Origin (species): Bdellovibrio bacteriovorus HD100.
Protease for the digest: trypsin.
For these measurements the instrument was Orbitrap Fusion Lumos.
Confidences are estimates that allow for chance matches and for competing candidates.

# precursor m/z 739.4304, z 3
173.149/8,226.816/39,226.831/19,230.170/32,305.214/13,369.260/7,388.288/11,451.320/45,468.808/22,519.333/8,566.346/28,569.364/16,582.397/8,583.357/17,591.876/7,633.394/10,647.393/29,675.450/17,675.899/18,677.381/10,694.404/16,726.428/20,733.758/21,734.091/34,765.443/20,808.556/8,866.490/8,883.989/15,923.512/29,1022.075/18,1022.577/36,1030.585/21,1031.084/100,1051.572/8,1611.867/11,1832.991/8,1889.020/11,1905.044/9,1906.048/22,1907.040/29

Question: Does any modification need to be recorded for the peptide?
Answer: Yes, as follows: a TMTpro tag on the N-terminus, a TMTpro tag on K1 and a TMTpro tag on K12.

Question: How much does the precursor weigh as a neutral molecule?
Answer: Evaluating 3 × (m/z − 1.00728) gives 2215.269 Da.

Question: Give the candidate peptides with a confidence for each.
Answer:
* [TMTpro]-K[TMTpro]AQTQQGTAQDK[TMTpro] (very strong)

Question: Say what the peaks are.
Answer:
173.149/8 ?,226.816/39 ?,226.831/19 ?,230.170/32 ?,305.214/13 whole tag,369.260/7 b1++,388.288/11 ?,451.320/45 y1+,468.808/22 b3++,519.333/8 b4++,566.346/28 y2+,569.364/16 ?,582.397/8 ?,583.357/17 b5++,591.876/7 ?,633.394/10 ?,647.393/29 b6++,675.450/17 ?,675.899/18 b7++,677.381/10 y3-NH3+,694.404/16 y3+,726.428/20 b8++,733.758/21 parent-NH3+++,734.091/34 parent-NH3+++ iso1,765.443/20 y4+,808.556/8 b2+,866.490/8 y5+,883.989/15 ?,923.512/29 y6+,1022.075/18 ?,1022.577/36 ?,1030.585/21 ?,1031.084/100 ?,1051.572/8 y7+,1611.867/11 ?,1832.991/8 ?,1889.020/11 ?,1905.044/9 ?,1906.048/22 ?,1907.040/29 ?

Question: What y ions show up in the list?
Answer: y1, y2, y3, y4, y5, y6 and y7.

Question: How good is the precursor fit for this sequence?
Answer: The theoretical m/z is 739.4320, which gives an error of -2.2 ppm.

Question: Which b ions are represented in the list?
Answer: b1, b2, b3, b4, b5, b6, b7 and b8.